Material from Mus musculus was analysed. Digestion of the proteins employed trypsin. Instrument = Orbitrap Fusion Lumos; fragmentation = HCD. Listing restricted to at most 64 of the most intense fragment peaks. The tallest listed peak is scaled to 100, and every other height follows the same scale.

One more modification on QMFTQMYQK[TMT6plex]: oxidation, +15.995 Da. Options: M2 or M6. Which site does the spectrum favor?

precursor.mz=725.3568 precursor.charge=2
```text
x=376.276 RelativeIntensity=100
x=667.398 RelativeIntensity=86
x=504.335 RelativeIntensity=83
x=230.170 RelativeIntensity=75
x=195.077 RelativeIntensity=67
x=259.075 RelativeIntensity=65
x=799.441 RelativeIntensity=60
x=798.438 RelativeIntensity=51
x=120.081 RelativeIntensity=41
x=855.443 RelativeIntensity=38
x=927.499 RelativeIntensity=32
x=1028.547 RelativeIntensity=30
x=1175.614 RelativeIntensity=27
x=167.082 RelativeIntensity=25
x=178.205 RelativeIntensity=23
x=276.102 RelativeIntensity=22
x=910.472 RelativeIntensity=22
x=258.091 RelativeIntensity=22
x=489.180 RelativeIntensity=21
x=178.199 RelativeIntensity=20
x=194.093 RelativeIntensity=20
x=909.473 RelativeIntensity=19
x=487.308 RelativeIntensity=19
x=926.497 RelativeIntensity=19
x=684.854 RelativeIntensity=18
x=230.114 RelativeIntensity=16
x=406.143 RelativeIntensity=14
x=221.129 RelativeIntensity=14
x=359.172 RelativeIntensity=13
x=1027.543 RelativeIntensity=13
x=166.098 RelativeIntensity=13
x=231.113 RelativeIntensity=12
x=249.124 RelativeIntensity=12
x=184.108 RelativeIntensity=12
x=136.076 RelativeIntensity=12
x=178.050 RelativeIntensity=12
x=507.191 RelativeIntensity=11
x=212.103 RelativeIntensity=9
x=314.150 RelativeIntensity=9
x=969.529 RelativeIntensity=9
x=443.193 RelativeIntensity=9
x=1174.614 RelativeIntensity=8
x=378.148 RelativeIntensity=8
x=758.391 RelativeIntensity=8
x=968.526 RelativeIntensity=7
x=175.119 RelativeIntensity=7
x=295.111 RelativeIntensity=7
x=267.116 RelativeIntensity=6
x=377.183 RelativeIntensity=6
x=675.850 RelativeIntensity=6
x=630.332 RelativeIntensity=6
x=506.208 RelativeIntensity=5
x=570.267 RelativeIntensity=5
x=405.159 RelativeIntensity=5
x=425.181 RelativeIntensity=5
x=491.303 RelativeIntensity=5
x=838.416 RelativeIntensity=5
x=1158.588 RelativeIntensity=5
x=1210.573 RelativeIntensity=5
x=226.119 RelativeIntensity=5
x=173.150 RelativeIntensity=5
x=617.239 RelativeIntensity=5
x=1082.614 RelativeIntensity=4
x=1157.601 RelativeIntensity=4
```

The site turns out to be M2: QM[Oxidation]FTQMYQK[TMT6plex]. The site that agrees with b2 at 276.102, y4 at 798.438 and y5 at 926.497 is M2 and not M6.

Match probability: 0.99
Marked peaks:
y1 376.276
y2 504.335
y3 667.398
y4 798.438
y5 926.497
y6 1027.543
y7 1174.614
b2 276.102
y2-17 487.308
y5-17 909.473
b2-64 212.103
b2-18 258.091
b2-17 259.075
b3-64 359.172
b3-18 405.159
b3-17 406.143
b4-18 506.208
b4-17 507.191
int. FT-28 221.129
int. TQ 230.114
int. FT-18 231.113
int. FT 249.124
int. M[Oxidation]F-28 267.116
int. M[Oxidation]F 295.111
int. FTQ 377.183
imm(F) 120.081
imm(Y) 136.076
whole tag 230.170
y5-17+i 910.472